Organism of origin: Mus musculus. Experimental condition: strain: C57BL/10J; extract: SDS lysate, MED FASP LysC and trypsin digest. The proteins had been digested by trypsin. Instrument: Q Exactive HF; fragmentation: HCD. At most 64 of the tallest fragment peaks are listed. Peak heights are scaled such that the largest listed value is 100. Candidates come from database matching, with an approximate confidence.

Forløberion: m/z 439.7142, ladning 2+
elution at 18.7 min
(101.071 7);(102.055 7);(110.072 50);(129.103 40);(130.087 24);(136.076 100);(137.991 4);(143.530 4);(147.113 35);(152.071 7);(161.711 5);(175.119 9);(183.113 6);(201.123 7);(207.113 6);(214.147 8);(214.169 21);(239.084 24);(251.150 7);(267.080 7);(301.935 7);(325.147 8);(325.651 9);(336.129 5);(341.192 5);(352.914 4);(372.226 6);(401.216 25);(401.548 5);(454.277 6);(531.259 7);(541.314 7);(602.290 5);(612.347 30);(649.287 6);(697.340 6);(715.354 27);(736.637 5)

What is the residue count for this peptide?
A total of 8 residues.

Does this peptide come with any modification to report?
Negative.

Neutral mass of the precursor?
877.414 Da = 2 × (m/z − 1.00728).

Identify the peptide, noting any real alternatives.
YCASLGHK
Match confidence: secure

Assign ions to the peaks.
147.11 y1 +K, 341.19 y3 +GH, 454.28 y4 +L, 541.31 y5 +S, 612.35 y6 +A, 715.35 y7 +C, 267.08 b2 +YC, 129.10 y1-H2O, 130.09 y1-NH3, 697.34 y7-H2O, 239.08 a2, 183.11 int. SL-H2O, 201.12 int. SL, 110.07 imm(H), 136.08 imm(Y)

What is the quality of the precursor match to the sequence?
By calculation the m/z is 439.7131, which means an error of +2.5 ppm.